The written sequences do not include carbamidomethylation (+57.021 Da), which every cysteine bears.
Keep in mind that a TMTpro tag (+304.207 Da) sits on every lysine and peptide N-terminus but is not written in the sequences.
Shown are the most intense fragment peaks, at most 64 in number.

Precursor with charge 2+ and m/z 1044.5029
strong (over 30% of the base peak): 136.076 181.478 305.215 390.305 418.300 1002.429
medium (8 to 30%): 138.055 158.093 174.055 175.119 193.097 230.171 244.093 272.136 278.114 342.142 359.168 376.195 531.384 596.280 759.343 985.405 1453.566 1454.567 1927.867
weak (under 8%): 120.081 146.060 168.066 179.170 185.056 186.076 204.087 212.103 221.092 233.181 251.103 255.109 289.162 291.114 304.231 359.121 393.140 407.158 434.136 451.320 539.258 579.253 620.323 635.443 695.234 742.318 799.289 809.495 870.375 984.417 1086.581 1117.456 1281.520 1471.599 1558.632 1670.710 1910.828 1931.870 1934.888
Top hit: LISW(+3.99)YDNEYGYSNR
Chance of being right: 85%
Runners-up: n/a
Theoretical neutral mass: 2086.9921 Da; Cleavages seen: 10 of 13; Neutral mass: 2086.991 Da; Residues whose order the peaks leave open: S3-Y5, N7-E8
Marked peaks: 136.076 Y immonium; 158.093 y1-NH3+; 175.119 y1+; 193.097 internal YG-CO; 221.092 internal YG; 244.093 internal NE; 251.103 internal YS; 272.136 y2-NH3+; 278.114 internal SW(+3.99); 289.162 y2+; 305.215 tag ion; 359.121 internal DNE; 359.168 y3-NH3+; 376.195 y3+; 390.305 a1+; 393.140 internal YDN; 407.158 internal NEY; 418.300 b1+; 531.384 b2+; 539.258 y4+; 579.253 y5-NH3+; 596.280 y5+; 742.318 y6-NH3+; 759.343 y6+; 870.375 y7-H2O+; 984.417 y8-H2O+; 985.405 y8-NH3+; 1002.429 y8+; 1086.581 b6+; 1117.456 y9+; 1453.566 y11-NH3+; 1454.567 y11-NH3+ isotope; 1670.710 y13+

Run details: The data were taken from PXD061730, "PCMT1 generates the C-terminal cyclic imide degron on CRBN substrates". The study's record names Homo sapiens and Mus musculus. Recorded for this sample: run type: fraction series; material: hippocampus; tmt channels: wild type and Crbn knockout mice (4 each); fraction: 7. Digestion protease: trypsin. Which instrument and fragmentation? Orbitrap Eclipse and HCD.